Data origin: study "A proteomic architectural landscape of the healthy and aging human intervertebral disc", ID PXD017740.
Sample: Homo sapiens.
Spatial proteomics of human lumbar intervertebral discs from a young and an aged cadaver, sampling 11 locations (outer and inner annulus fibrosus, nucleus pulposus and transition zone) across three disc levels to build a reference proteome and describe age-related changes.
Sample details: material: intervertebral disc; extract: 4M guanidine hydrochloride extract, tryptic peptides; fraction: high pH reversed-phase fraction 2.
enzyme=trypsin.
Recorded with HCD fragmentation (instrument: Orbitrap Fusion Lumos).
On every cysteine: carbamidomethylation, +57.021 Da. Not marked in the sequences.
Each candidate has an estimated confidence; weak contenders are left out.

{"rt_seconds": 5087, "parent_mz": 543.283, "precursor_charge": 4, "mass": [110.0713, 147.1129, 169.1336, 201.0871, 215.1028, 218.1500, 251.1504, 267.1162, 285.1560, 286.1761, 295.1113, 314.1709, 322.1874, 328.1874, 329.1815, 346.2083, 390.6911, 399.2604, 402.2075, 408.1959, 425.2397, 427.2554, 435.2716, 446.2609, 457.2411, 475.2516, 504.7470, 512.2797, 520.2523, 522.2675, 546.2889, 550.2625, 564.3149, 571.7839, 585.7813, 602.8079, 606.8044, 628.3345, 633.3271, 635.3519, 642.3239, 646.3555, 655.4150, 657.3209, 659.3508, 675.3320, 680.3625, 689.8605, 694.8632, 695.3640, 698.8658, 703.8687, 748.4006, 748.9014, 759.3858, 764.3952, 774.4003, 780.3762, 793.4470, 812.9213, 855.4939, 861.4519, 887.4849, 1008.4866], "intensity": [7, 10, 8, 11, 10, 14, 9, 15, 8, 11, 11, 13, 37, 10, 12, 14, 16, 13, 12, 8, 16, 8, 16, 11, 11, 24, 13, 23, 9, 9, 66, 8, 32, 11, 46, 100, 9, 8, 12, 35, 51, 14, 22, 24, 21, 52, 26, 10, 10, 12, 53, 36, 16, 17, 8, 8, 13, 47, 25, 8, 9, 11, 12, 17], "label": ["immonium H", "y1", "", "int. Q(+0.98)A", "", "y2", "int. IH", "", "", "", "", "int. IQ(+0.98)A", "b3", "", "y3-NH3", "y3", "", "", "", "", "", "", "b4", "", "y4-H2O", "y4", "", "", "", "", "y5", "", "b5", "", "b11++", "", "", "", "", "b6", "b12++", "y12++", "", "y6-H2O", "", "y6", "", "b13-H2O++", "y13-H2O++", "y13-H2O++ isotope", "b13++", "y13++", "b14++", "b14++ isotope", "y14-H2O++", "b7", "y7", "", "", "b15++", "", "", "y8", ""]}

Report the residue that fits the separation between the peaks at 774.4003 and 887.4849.
For a gap of 113.0846, the match is leucine or isoleucine (L/I), with residue mass 113.0841.

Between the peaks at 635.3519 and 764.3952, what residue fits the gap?
The separation is 129.0433, consistent with glutamate (E) at residue mass 129.0426.

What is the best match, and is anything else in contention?
AIHIQ(+0.98)AEN(+0.98)GPHLLVEAEQAK
Conf.: 99%

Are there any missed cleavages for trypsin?
Zero.

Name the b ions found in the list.
b3, b4, b5, b6, b7, b11, b12, b13, b14 and b15.

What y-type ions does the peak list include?
y1, y2, y3, y4, y5, y6, y7, y8, y12 and y13.

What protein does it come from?
Hyaluronan and proteoglycan link protein 1 (HAPLN1, P10915), residues 29 to 48.